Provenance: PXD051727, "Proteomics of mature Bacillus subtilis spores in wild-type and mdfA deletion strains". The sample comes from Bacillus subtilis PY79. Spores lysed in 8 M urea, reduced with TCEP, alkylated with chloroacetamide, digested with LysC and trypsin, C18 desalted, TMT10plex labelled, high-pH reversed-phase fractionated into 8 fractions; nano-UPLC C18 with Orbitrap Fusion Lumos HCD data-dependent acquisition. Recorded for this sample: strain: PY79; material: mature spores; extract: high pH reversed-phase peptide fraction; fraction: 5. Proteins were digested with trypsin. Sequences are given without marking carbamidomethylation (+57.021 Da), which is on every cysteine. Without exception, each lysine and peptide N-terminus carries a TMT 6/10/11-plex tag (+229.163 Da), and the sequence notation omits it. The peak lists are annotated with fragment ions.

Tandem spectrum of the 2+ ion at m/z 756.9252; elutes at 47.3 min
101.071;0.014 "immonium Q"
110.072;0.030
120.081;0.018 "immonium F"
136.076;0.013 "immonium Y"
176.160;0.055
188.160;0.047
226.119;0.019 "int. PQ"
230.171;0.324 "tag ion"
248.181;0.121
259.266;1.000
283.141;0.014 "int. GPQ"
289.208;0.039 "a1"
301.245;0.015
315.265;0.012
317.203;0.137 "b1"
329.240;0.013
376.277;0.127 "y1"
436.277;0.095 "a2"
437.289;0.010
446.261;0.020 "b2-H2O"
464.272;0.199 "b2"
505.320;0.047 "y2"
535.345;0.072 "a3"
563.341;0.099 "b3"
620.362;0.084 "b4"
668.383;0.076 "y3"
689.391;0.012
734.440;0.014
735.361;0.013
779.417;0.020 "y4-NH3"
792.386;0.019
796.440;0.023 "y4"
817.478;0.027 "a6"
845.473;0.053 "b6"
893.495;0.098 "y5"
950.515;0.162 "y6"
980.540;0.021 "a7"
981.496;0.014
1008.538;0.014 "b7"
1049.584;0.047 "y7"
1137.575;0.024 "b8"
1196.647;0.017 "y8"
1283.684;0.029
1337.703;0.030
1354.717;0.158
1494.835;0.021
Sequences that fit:
- SFVGPQYEK, confident
Mods: only the fixed ones; Elemental formula: C65[13C]8H111N13[15N]2O19; Precursor error: -2.1 ppm; Explained intensity: 54%; Bond coverage: 8 of 8; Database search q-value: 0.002; Species: Bacillus subtilis; Specificity: one end was not made by the enzyme; Residues whose order the peaks leave open: none